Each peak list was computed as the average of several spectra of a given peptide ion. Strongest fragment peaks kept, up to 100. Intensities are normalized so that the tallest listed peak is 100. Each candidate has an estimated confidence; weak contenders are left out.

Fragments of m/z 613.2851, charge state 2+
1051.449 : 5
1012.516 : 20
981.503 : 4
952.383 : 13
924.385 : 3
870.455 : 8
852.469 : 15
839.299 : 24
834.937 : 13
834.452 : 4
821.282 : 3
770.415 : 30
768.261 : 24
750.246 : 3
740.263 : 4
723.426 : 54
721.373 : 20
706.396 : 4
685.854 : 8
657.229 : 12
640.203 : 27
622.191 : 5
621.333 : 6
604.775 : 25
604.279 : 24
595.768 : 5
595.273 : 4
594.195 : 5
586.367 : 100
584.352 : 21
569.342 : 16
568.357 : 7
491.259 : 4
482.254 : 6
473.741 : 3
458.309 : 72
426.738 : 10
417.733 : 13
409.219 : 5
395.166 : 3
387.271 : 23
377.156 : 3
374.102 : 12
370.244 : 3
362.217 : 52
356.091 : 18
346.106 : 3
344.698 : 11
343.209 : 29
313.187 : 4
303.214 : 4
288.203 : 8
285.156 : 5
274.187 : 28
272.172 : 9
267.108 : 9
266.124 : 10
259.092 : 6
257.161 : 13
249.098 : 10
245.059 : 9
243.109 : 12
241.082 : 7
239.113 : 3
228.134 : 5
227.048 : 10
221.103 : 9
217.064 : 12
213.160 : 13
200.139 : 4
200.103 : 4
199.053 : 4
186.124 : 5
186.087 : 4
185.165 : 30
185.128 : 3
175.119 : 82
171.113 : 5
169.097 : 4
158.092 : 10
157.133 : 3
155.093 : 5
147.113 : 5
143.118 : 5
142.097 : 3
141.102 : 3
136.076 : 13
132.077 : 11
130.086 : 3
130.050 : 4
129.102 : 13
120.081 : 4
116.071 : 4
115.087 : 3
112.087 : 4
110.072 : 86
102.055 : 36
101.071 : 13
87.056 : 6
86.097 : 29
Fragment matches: imm(L/I) = 86.097, imm(Q) = 101.071, imm(E) = 102.055, imm(H) = 110.072, imm(R-NH3) = 112.087, internal AI-CO = 157.133, y1-NH3 = 158.092, y1 = 175.119, internal AI = 185.128, internal IV-CO = 185.165, internal QA = 200.103, internal IV = 213.160, a2 = 217.064, b2-H2O = 227.048, internal EH-CO = 239.113, internal EE-H2O = 241.082, b2 = 245.059, internal EH-H2O = 249.098, y2-NH3 = 257.161, internal EE = 259.092, internal HQ = 266.124, internal EH = 267.108, y2 = 274.187, internal QAI = 313.187, a3 = 346.106, b3-H2O = 356.091, y6++ = 362.217, y3-NH3 = 370.244, b3 = 374.102, internal EHQ-H2O = 377.156, y3 = 387.271, internal EHQ = 395.166, y7-H2O++ = 417.733, y7++ = 426.738, y4 = 458.309, y8-H2O++ = 482.254, y8++ = 491.259, y5-NH3 = 569.342, y5 = 586.367, precursor-H2O++ = 604.279, precursor-NH3++ = 604.775, b5-H2O = 622.191, b5 = 640.203, y6-NH3 = 706.396, y6 = 723.426, a6 = 740.263, b6-H2O = 750.246, b6 = 768.261, b7-H2O = 821.282, y7-H2O = 834.452, b7 = 839.299, y7 = 852.469, a8 = 924.385, b8 = 952.383, y8 = 981.503, b9 = 1051.449
Best match: C[Pyro-carbamidomethyl]TEEHQAIVR
Confidence: secure, 99%
Modified residues: cyclised carbamidomethylation on C1 | Protein's organism: Escherichia coli

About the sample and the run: The sample under study is from Escherichia coli. Dissociation method: HCD.